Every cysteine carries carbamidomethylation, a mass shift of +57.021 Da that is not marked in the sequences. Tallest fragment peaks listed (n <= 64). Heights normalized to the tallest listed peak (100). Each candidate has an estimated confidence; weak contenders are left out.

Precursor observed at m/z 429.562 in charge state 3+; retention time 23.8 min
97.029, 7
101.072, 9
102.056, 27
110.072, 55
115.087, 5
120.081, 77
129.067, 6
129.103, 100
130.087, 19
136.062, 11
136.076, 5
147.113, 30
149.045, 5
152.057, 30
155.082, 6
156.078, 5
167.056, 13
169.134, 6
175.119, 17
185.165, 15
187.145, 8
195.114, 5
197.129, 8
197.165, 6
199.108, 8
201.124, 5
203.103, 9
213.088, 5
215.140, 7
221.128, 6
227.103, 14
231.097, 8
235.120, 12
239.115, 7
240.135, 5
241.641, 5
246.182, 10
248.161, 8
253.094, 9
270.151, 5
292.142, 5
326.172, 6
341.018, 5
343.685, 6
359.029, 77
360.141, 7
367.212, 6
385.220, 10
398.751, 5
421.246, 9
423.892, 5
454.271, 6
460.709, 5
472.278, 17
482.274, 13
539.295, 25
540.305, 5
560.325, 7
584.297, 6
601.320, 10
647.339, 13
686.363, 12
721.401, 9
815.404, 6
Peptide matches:
#1 KLTEEFGPHTK | 99%
Mods: none | Formula: C58H91N15O18 | Calculated mass: 1285.6667 Da | Bonds covered: 7 of 10 | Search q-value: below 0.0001 | Organism: Homo sapiens
Fragment annotation: {"y1-H2O": 129.10, "imm F": 120.08, "imm H": 110.07, "y1": 147.11, "imm E": 102.06, "y5": 539.30, "y1-NH3": 130.09, "b4": 472.28, "y4": 482.27, "y6": 686.36, "y3": 385.22, "b5": 601.32, "y2": 248.16, "int. TEE": 360.14, "b5-NH3": 584.30, "y3-H2O": 367.21, "y6^2+": 343.69, "y7": 815.40, "b4-H2O": 454.27, "y5^2+": 270.15, "int. GPH": 292.14, "precursor-NH3^3+": 423.89, "y4^2+": 241.64}

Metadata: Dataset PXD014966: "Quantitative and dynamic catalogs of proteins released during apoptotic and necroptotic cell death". The sample is from Homo sapiens. The sample: treatment: vehicle (DMSO); time: 7 h; method: label-free. Proteins were proteolysed with trypsin. MS2 fragmentation method: HCD.